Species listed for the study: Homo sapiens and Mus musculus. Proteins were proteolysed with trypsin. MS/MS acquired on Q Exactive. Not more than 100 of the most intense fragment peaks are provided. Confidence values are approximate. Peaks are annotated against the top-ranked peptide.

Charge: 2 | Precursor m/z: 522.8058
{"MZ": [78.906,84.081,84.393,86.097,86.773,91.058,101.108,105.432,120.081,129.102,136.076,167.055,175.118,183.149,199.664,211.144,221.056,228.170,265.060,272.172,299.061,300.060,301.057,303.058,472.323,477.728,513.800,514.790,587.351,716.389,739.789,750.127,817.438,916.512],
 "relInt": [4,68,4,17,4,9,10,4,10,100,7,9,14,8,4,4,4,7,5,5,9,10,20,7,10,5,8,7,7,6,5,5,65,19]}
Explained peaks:
m/z 175.118: y1 +R
m/z 472.323: y4 +ALI
m/z 587.351: y5 +D
m/z 716.389: y6 +E
m/z 817.438: y7 +T
m/z 916.512: y8 +V
m/z 228.170: b2 +KV
m/z 211.144: b2-NH3
m/z 101.108: a1
m/z 513.800: precursor-H2O++
m/z 84.081: imm(K-NH3)
m/z 86.097: imm(L/I)
Rank 1: KVTEDALIR
Probability correct: 99%
PTMs: none; Chemical formula: C45H81N13O15; Precursor error: -0.4 ppm; Explained intensity: 49%; Cleavages seen: 6 of 8; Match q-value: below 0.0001; Taxon: Homo sapiens; Precursor neutral mass: 1043.597 Da; Order not shown by the fragments: A6-I8